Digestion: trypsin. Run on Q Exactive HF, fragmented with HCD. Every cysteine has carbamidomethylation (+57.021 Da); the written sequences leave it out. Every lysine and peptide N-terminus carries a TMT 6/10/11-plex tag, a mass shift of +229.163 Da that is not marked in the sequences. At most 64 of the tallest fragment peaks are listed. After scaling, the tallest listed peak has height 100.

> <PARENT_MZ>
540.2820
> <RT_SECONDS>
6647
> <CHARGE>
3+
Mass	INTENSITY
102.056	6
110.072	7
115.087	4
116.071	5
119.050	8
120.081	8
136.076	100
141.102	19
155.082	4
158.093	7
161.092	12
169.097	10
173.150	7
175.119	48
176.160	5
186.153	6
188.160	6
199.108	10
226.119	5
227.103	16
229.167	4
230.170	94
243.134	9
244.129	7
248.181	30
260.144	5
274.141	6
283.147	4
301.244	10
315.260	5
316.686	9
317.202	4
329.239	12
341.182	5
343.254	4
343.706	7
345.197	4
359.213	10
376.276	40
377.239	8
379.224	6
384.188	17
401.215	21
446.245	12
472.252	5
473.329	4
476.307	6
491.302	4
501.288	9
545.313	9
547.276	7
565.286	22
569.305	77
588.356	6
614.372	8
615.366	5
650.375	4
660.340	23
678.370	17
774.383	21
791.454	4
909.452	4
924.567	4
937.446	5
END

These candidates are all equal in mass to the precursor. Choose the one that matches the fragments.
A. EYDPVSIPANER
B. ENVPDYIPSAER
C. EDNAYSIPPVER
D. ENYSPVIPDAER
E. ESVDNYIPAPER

Chosen: E (ESVDNYIPAPER). Compare the matched b and y ions: 2 for A, 2 for B, 2 for C, 2 for D and 10 for E.

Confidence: secure, 99%
Fragment matches:
- 102.06: imm(E)
- 136.08: imm(Y)
- 141.10: int PA-CO
- 158.09: y1-NH3
- 169.10: int PA
- 175.12: y1
- 199.11: int PE-CO
- 227.10: int PE
- 230.17: cleaved tag
- 359.21: b1
- 384.19: y3-NH3
- 401.22: y3
- 446.25: b2
- 472.25: y4
- 545.31: b3
- 569.31: y5
- 660.34: b4
- 774.38: b5
- 909.45: a6
- 937.45: b6